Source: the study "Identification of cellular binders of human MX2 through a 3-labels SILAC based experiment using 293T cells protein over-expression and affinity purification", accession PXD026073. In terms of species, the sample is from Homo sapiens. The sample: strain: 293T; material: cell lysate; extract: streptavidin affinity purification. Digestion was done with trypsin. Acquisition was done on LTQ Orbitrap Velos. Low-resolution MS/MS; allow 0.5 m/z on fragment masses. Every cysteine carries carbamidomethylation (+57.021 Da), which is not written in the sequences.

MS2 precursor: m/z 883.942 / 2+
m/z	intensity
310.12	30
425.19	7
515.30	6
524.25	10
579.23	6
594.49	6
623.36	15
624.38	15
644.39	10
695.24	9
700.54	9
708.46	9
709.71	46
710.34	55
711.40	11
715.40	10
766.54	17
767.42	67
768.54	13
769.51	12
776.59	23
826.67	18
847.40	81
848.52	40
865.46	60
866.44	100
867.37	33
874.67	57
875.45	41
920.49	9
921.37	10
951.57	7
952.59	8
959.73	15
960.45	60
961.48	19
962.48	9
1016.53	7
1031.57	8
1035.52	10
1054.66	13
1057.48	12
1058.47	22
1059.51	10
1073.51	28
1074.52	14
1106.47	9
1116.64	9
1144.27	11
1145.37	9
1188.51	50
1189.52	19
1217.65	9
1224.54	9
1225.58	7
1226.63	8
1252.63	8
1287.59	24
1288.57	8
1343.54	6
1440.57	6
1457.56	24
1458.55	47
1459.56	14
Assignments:
| m/z | ion |
|---|---|
| 310.12 | y2 |
| 425.19 | y3 |
| 524.25 | y4 |
| 623.36 | y5 |
| 710.34 | y6 |
| 847.40 | y7 |
| 960.45 | y8 |
| 1073.51 | y9 |
| 1188.51 | y10 |
| 1287.59 | y11 |
| 644.39 | y11++ |
| 709.71 | y12++ |
| 579.23 | b5 |
| 920.49 | b8 |
| 1057.48 | b9 |
| 1457.56 | b13 |
| 1440.57 | b13-NH3 |
| 874.67 | precursor-H2O++ |
| 711.40 | y6 iso1 |
| 848.52 | y7 iso1 |
| 961.48 | y8 iso1 |
| 1074.52 | y9 iso1 |
| 1189.52 | y10 iso1 |
| 1288.57 | y11 iso1 |
Peptide call: AYNMVDIIHSVVDER[+6.0201]
Estimated confidence: almost certain
Competing matches: nothing close
Modifications: a heavy SILAC label on R15 | Calculated monoisotopic mass: 1765.8764 Da | Backbone bonds with an ion: 11 of 14